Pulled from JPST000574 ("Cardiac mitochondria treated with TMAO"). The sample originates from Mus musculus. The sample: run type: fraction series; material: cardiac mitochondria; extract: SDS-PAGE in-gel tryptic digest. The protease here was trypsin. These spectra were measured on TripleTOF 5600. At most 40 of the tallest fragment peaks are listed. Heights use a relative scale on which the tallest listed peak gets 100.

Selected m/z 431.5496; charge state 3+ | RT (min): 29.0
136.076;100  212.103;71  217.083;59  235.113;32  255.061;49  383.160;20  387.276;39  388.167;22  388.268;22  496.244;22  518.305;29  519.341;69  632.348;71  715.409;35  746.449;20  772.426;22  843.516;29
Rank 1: TDPSIM(+15.99)GGMIVR
Est. probability: 0.90
Mods: oxidation on M6
Formula: C53H93N15O18S2
Calculated monoisotopic mass: 1291.6264 Da
Mass error: +0.4 ppm
Explained intensity: 34%
Bonds covered: 4 of 11
Source protein: ATP synthase peripheral stalk subunit OSCP, mitochondrial (Atp5po, Q9DB20)
Location: 177-188
Residues the ladder does not order: T1-D2, P3-M6, I10-R12
Matched peaks: y3 387.276, y4 518.305, y6 632.348, b2 217.083, b4-H2O 383.160, b5-H2O 496.244